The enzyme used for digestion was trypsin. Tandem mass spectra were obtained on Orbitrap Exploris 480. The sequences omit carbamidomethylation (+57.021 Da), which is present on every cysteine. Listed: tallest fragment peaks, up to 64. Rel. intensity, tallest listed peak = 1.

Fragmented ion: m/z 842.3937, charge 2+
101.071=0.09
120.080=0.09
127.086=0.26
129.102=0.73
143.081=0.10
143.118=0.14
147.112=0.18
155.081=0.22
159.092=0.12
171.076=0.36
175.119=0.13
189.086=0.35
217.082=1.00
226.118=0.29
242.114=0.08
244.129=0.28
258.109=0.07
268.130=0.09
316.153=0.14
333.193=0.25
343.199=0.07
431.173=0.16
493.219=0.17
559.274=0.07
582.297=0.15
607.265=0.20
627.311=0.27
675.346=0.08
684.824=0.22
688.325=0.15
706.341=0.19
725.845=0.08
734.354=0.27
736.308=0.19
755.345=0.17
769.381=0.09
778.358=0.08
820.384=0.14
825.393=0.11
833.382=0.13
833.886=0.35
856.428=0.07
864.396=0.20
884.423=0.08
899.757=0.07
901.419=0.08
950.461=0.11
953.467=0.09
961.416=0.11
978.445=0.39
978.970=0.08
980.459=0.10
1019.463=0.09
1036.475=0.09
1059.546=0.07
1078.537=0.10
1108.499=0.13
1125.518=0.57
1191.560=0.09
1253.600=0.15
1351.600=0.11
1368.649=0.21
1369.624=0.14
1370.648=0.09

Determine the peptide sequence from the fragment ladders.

Precursor: m/z 842.3937; charge: 2+; neutral mass: 1682.773 Da.

y series read C-terminus first; origin at water plus a proton (19.018):
y1 147.112: +128.094 = K
y2 333.193: +186.081 = W
y3 493.219: +160.026 = C(+57.02)
y4 607.265: +114.046 = N
y5 736.308: +129.043 = E
y6 864.396: +128.088 = K
y7 978.445: +114.049 = N
y8 1125.518: +147.073 = F
y9 1253.600: +128.082 = K
Mass difference, last y ion to MH+: 430.18 = a stretch of undetermined residues

b-ion series, N-terminus onward, starting at 1.007 (a proton):
b2 217.082: +216.075 = perhaps D + T, or E + S (order unknown)
b3 316.153: +99.071 = V
b4 431.173: +115.020 = D
b5 559.274: +128.101 = K
b6 706.341: +147.067 = F
b7 820.384: +114.043 = N
b? 1191.560: +371.176 = a stretch of undetermined residues
b? 1351.600: +160.040 = C(+57.02)
Mass difference, last b ion to MH+ minus H2O: 314.17 = perhaps K + W (order unknown)

Together the steps give [216.075]VDKFNKENCWK, with each open stretch written as its mass.

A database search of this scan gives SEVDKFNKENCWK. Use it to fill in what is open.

216.075 = SE (calculated 216.075)
Total: 1682.772 Da calculated, 1682.773 Da from the precursor.

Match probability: 99%
Annotated peaks: 120.080 immonium F | 129.102 y1-H2O | 147.112 y1 | 159.092 immonium W | 189.086 a2 | 217.082 b2 | 244.129 internal DK | 316.153 b3 | 333.193 y2 | 343.199 internal VDK | 431.173 b4 | 493.219 y3 | 559.274 b5 | 607.265 y4 | 627.311 y9²⁺ | 684.824 y10²⁺ | 688.325 b6-H2O | 706.341 b6 | 725.845 y11-NH3²⁺ | 734.354 y11²⁺ | 736.308 y5 | 820.384 b7 | 833.382 precursor-H2O²⁺ | 833.886 precursor-NH3²⁺ | 864.396 y6 | 961.416 y7-NH3 | 978.445 y7 | 1108.499 y8-NH3 | 1125.518 y8 | 1191.560 b10 | 1253.600 y9 | 1351.600 b11 | 1368.649 y10